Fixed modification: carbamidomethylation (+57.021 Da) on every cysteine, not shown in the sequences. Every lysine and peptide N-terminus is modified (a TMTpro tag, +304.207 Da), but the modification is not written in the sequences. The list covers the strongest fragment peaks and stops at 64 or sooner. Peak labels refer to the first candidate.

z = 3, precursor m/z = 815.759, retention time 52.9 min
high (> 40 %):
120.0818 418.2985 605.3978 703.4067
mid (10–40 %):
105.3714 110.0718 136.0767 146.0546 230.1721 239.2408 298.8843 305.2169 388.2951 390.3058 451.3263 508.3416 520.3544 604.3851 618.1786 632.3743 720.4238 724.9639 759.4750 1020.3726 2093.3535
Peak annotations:
451.33,y1 +K
508.34,y2 +G
605.40,y3 +P
720.42,y4 +D
418.30,b1 +L
759.48,b4 +PPF
703.41,y4-17
390.31,a1
120.08,imm F
305.22,cleaved tag
Assignment: LPPFFEGNGTETMDPGK [0.90]
Modifications: only the fixed ones | Calculated monoisotopic mass: 2444.2543 Da | Intensity explained: 64% | From protein: Ribosomal oxygenase 2 (Riox2, Q8CD15) | Protein positions: 339-355 | Protein's organism: Mus musculus | Observed mass: 2444.255 Da

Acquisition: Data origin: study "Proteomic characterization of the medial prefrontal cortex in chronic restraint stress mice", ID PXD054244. This sample is of Mus musculus origin. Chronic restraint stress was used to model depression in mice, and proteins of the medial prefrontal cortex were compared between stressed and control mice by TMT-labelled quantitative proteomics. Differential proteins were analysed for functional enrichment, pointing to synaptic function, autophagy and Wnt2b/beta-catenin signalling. Peptides were generated by digestion with trypsin. MS/MS acquired on Orbitrap Fusion Lumos.